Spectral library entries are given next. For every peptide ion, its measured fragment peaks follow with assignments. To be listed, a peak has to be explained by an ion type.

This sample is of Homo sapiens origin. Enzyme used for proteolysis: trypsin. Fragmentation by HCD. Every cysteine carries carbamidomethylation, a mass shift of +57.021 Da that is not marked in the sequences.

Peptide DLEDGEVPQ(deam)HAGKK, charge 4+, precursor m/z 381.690
110.073	40	Imm-H
129.103	95	y1-H2O
130.087	33	y1-NH3
147.114	38	y1
201.125	100	a2
211.111	4	b2-H2O
229.120	28	b2
257.163	6	int. AGK
266.127	5	int. HAG
275.209	3	y2
284.091	8	int. EDG-H2O
302.101	17	int. EDG
332.233	17	y3
338.148	4	int. Q(deam)HA
358.163	7	b3
364.164	18	int. PQ(deam)H
383.718	21	y7++
385.258	5	y4-H2O
394.223	30	int. HAGK
403.270	27	y4
435.204	13	int. PQ(deam)HA
473.189	6	b4
492.225	6	int. PQ(deam)HAG
530.213	7	b5
540.329	65	y5
620.321	14	int. PQ(deam)HAGK
641.247	7	b6-H2O
659.257	5	b6
669.375	14	y6
766.422	12	y7
Conf.: near certain, 99%

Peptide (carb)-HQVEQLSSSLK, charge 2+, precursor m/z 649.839
129.102	100	y1-H2O
130.086	28	y1-NH3
147.113	42	y1
153.077	43	a1
173.128	13	int. LS-CO
181.072	43	b1
183.113	7	int. LS-H2O
200.139	7	int. QV-CO
201.123	11	int. LS
228.134	8	int. QV
240.098	9	int. EQ-H2O
258.108	9	int. EQ
260.197	19	y2
281.135	6	a2
292.104	29	b2-NH3
309.130	30	b2
347.229	22	y3
357.176	22	int. QVE
375.188	6	int. LSSS
391.172	23	b3-NH3
408.198	8	b3
434.260	24	y4
485.235	6	int. QVEQ
520.215	14	b4-NH3
521.292	38	y5
537.246	10	b4
634.375	22	y6
744.428	6	y7-H2O
745.409	11	y7-NH3
761.361	5	b6-NH3
762.436	16	y7
873.469	9	y8-H2O
891.480	45	y8
990.545	39	y9
1100.600	5	y10-H2O
1101.583	10	y10-NH3
1118.603	18	y10
Conf.: near certain, 99%

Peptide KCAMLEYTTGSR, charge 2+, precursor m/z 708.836
101.108	10	a1
133.043	10	Imm-C(cam)
136.076	8	Imm-Y
175.119	9	y1
204.080	8	int. CA-CO
232.074	17	int. CA
243.134	1	int. LE
271.121	11	b2-H2O
272.105	20	b2-NH3
289.133	25	b2
319.172	5	y3
343.144	8	b3-NH3
360.169	13	b3
363.115	21	int. CAM
406.197	7	int. LEY
420.220	7	y4
474.187	2	b4-NH3
476.196	2	int. CAML
491.210	13	b4
521.268	19	y5
576.302	2	a5
604.291	12	b5
644.787	5	y11++
684.331	43	y6
699.832	9	precursor-H2O++
700.322	30	precursor-NH3++
733.332	7	b6
795.363	2	y7-H2O
813.375	59	y7
896.396	2	b7
926.454	65	y8
1057.496	50	y9
1128.536	100	y10
1288.565	84	y11
Conf.: near certain, 99%

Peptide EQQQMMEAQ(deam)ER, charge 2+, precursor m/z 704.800
175.120	10	y1
240.100	74	b2-H2O
241.083	7	b2-NH3
257.127	37	int. QQ
258.110	32	b2
304.163	33	y2
368.158	48	b3-H2O
385.186	11	int. QQQ
496.218	32	b4-H2O
497.207	11	b4-NH3
504.247	46	y4
627.257	15	b5-H2O
633.289	53	y5
764.333	100	y6
895.371	82	y7
1023.442	56	y8
1134.454	17	y9-NH3
1151.495	60	y9
Conf.: near certain, 99%